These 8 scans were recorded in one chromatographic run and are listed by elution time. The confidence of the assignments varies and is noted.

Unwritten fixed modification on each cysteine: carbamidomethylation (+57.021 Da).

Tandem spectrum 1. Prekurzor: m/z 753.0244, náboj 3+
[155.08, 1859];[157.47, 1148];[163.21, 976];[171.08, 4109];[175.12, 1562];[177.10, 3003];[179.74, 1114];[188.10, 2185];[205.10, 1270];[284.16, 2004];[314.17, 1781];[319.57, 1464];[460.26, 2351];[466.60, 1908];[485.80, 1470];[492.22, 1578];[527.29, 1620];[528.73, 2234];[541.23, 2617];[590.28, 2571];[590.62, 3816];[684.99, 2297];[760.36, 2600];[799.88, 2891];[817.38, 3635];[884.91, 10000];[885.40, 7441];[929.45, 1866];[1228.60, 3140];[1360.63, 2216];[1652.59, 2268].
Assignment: no peptide assigned

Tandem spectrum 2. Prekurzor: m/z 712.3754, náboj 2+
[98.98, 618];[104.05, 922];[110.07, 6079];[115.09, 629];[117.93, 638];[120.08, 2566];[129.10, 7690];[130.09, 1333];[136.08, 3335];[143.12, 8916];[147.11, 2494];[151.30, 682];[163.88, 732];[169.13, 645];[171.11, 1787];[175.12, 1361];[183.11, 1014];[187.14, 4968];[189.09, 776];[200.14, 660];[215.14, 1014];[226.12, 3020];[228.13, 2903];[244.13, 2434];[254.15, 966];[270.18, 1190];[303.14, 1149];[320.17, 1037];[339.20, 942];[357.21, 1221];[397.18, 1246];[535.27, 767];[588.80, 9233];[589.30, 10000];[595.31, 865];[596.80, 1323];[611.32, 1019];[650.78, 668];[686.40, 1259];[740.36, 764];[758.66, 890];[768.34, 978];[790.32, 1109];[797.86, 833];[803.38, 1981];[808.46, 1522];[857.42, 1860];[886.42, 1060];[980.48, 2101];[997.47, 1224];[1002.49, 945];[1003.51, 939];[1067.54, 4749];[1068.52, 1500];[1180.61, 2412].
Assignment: DKLSGDGFTVGSIK
Est. probability: 85%
Could also be: none
Peak annotations:
F immonium	120.08
y1-18	129.10
y1-17	130.09
y1	147.11
b2-18	226.12
b2	244.13
b3-18	339.20
b3	357.21
y8	808.46
b10-18	1002.49
y11	1067.54
y12	1180.61

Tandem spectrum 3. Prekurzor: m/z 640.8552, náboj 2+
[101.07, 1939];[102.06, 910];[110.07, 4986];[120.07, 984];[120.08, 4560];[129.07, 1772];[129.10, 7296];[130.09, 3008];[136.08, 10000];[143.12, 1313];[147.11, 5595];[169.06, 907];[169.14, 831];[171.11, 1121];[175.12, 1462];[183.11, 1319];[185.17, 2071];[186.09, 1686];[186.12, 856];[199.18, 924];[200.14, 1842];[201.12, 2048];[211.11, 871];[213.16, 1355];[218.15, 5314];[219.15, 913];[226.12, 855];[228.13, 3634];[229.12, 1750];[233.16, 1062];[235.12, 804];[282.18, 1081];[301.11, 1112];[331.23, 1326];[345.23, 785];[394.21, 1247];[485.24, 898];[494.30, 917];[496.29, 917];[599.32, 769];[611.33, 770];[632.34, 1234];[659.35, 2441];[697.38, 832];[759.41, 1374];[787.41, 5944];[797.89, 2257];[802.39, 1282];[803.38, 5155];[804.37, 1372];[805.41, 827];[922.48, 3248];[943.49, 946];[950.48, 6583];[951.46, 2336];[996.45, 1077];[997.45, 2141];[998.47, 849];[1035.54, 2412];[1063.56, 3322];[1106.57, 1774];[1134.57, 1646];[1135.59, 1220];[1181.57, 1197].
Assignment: unknown

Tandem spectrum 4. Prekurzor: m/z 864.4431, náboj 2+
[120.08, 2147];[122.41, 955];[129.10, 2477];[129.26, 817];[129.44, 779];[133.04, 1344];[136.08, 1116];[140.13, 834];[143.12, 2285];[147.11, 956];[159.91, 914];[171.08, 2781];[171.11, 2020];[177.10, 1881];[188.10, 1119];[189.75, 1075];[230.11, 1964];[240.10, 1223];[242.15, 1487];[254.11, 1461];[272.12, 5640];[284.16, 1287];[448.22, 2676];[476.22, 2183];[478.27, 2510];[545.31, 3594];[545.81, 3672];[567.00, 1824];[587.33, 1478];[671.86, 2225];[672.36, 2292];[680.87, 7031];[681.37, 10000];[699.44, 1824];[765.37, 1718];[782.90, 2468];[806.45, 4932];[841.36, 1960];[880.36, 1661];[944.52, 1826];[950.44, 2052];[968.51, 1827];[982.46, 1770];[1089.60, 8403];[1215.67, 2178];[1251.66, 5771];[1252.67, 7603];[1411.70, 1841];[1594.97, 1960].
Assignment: unknown

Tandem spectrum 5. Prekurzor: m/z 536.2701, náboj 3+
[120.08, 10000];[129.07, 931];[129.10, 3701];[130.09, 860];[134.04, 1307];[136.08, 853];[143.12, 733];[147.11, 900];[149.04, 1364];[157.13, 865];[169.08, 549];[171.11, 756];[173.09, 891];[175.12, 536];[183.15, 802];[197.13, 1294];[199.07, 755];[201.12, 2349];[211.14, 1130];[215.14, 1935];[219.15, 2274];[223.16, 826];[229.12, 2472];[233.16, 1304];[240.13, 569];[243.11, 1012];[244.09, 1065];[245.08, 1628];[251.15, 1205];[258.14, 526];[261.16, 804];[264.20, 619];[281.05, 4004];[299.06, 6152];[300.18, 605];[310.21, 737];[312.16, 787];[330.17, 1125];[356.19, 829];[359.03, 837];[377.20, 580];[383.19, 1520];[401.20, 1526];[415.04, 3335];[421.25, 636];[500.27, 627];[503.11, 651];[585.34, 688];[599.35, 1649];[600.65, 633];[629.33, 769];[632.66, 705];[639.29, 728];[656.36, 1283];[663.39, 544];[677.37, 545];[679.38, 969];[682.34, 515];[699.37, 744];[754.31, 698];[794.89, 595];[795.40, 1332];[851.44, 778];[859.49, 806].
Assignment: unassigned

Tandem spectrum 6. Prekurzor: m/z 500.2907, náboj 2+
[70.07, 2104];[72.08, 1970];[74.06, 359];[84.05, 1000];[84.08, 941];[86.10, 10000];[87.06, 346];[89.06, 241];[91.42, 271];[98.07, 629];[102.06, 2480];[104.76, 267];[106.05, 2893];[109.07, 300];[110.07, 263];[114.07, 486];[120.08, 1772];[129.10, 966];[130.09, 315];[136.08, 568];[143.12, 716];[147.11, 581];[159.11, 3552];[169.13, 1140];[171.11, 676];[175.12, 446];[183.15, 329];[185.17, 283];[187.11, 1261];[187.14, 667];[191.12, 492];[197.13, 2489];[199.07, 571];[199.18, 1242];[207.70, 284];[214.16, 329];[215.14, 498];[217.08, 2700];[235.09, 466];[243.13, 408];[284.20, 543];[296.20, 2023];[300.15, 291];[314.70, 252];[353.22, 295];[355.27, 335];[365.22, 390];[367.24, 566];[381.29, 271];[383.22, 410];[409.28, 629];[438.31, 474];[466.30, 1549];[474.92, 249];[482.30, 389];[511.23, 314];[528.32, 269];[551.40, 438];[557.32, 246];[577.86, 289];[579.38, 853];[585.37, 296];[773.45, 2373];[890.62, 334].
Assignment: SVPVVLGLES
Est. probability: 75%
Could also be: none
Peak annotations:
P immonium	70.07
V immonium	72.08
E-18 immonium	84.05
L/I immonium	86.10
E immonium	102.06
y1	106.05
internal LG-28	143.12
a2	159.11
internal VP-28	169.13
internal LG	171.11
b2	187.11
internal VP	197.13
internal LE-28	215.14
y2-18	217.08
y2	235.09
internal LE	243.13
internal LGL	284.20
internal VPV	296.20
internal GLE	300.15
b4-18	365.22
internal PVVL	409.28
internal PVVLG	466.30
b5	482.30
internal PVVLGL	579.38

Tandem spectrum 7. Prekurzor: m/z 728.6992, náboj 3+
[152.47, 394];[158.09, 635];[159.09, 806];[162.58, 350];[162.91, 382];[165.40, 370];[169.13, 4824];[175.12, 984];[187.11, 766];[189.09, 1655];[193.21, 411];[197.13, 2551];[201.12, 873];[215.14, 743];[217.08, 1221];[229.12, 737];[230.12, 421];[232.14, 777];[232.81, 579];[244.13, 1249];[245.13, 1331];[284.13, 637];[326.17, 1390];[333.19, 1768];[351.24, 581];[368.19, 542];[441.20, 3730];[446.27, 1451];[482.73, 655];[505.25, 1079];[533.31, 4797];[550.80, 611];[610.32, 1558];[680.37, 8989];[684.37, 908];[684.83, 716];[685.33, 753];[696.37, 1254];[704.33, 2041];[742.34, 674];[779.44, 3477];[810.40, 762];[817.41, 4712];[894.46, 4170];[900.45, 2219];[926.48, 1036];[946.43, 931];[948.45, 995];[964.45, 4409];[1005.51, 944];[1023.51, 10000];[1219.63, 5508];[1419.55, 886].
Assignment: no peptide assigned

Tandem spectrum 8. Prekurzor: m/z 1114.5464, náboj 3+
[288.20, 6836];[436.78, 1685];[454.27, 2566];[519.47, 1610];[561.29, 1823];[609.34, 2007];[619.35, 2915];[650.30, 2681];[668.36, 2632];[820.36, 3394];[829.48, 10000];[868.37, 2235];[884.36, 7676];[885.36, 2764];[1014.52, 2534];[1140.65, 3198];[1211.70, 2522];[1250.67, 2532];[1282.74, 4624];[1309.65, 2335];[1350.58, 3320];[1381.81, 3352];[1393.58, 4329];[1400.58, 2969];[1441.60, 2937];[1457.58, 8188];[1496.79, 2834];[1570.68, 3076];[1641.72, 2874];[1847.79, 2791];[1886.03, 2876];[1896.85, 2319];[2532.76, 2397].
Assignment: unassigned

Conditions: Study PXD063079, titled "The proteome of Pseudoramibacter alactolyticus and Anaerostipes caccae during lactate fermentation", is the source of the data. Species listed for the study: Anaerostipes caccae and Pseudoramibacter alactolyticus. Mid-exponential cell pellets lysed by bead beating in deoxycholate/B-PER, TCA precipitation, reduction/alkylation, trypsin digestion, C18 tip cleanup; label-free nanoLC-MS/MS on Q Exactive, C18, positive mode, Top10 DDA. Recorded for this sample: material: cells; time: mid-exponential phase. Digestion protease: trypsin. Instrument used: Q Exactive. Fragmentation used: HCD.